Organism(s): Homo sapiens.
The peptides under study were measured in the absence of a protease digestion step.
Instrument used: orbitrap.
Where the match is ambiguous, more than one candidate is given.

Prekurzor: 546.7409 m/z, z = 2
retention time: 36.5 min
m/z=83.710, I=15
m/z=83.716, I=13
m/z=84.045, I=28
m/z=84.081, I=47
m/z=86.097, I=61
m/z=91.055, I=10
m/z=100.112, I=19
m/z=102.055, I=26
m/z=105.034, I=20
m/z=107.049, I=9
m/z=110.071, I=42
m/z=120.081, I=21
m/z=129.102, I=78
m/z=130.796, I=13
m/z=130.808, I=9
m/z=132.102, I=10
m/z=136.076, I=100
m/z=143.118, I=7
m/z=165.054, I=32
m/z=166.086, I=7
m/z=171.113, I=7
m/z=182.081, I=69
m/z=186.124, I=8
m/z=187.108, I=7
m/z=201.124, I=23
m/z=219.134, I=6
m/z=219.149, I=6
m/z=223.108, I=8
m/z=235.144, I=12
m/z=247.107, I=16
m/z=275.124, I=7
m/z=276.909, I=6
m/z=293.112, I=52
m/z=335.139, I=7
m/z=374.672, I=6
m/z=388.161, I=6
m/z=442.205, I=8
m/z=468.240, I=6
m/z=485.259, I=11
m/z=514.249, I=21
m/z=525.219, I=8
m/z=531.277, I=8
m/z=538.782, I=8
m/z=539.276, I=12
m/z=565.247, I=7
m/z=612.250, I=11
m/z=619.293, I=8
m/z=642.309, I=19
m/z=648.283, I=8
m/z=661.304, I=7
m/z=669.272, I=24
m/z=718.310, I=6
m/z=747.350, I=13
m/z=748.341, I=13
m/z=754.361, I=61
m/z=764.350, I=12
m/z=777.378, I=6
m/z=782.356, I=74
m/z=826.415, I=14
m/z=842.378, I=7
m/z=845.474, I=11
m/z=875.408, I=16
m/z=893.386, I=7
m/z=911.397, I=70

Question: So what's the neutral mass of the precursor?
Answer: 1091.467 Da, where the mass equals 2 times (m/z − 1.00728).

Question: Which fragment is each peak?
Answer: {"y1 +Y": 182.081, "y7": 842.378, "b3 +YSH": 388.161, "b4 +H": 525.219, "b5 +S": 612.250, "b6 +G": 669.272, "b6++": 335.139, "b7 +L": 782.356, "b8 +E": 911.397, "y2-H2O": 293.112, "b7-H2O": 764.350, "b8-H2O": 893.386, "a2": 223.108, "a7": 754.361, "int(GL-CO)": 143.118, "int(GL)": 171.113, "int(HH)": 275.124, "immonium E-H2O": 84.045, "immonium L/I": 86.097, "immonium E": 102.055, "immonium H": 110.071, "immonium Y": 136.076}

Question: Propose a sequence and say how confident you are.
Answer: YSHHSGLEY
Chance of being right: 99%